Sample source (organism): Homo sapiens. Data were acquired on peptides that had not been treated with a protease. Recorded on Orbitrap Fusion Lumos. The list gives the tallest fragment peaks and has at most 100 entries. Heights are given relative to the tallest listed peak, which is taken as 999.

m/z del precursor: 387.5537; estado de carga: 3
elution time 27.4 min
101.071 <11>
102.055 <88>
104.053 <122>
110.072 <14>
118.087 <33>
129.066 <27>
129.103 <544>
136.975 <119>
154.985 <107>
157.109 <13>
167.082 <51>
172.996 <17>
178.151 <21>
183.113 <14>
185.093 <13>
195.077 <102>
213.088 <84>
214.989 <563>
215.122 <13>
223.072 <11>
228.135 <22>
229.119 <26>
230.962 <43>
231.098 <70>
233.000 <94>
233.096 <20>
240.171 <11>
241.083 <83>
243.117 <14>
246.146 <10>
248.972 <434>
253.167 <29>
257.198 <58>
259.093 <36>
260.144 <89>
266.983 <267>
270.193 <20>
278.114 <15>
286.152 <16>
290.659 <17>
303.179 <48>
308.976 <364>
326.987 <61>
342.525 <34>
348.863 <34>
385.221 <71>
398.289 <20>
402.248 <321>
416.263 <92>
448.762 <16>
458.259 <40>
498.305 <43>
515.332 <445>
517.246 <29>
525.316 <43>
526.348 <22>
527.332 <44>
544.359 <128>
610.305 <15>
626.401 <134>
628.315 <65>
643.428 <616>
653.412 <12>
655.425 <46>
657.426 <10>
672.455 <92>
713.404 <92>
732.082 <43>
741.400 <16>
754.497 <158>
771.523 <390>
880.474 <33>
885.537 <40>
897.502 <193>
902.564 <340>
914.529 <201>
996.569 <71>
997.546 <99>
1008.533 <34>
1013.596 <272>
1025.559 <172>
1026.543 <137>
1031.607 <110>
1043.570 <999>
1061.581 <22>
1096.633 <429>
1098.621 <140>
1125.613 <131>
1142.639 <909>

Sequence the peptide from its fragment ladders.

The neutral mass is 1159.639 Da for the 3+ precursor at m/z 387.5537.

Start at 19.018 (water plus a proton) and follow the y series from the C-terminus:
y1 118.087: +99.069 = V
y2 246.146: +128.059 = Q
y3 402.248: +156.102 = R
y4 515.332: +113.084 = L/I
y5 643.428: +128.096 = K
y6 771.523: +128.095 = K
y7 902.564: +131.041 = M
y8 1031.607: +129.043 = E
Delta mass, final y ion to intact peptide (MH+): 129.04 = E

Reading from the N-terminal end, the b series starts at a proton (1.007):
b2 259.093: +258.086 = perhaps E + E
b(n) 1043.570: +784.477 = an unresolved gap
MH+ minus water minus the last b ion: 99.07 = V

matched_peptide = EEMKKIRQV; calculated_mass = 1159.638 Da. These steps cannot tell L from I.

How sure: near certain
Peak assignments:
101.071  Imm-Q
102.055  a(1)
104.053  Imm-M
118.087  y(1)
228.135  y(2)-18
229.119  y(2)-17
231.098  a(2)
241.083  b(2)-18
246.146  y(2)
257.198  KK internal
259.093  b(2)
260.144  MK internal
270.193  IR internal
385.221  y(3)-17
398.289  KIR internal
402.248  y(3)
458.259  b(7)^2+
498.305  y(4)-17
515.332  y(4)
526.348  KIRQ internal
626.401  y(5)-17
628.315  b(5)-18
643.428  y(5)
741.400  b(6)-18
754.497  y(6)-17
771.523  y(6)
885.537  y(7)-17
897.502  b(7)-18
902.564  y(7)
1013.596  y(8)-18
1025.559  b(8)-18
1026.543  b(8)-17
1031.607  y(8)
1043.570  b(8)